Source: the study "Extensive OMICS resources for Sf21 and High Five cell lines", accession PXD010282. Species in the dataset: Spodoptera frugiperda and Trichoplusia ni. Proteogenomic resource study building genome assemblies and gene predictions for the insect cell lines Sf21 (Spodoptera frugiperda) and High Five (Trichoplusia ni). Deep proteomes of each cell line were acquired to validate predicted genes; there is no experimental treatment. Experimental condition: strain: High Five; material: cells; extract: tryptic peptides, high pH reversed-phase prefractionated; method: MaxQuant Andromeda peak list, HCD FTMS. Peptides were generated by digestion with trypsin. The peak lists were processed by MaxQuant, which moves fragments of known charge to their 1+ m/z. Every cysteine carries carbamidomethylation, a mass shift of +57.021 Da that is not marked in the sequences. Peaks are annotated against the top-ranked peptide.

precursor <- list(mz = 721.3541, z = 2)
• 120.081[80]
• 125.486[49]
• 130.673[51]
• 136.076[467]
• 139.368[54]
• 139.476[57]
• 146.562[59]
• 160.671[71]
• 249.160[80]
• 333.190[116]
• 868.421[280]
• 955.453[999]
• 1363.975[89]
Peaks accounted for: {"y2 +WK": 333.190, "y7": 868.421, "y8 +S": 955.453, "imm(F)": 120.081, "imm(Y)": 136.076}
Candidate: [Gln->pyro-Glu]-QVYISGTFTEWK (0.90)
Explained intensity: 79% | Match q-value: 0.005 | Protein: 5'-AMP-activated protein kinase subunit beta-1 (LOC113497553, A0A7E5VX75) | Taxon: Trichoplusia ni | Observed mass: 1440.694 Da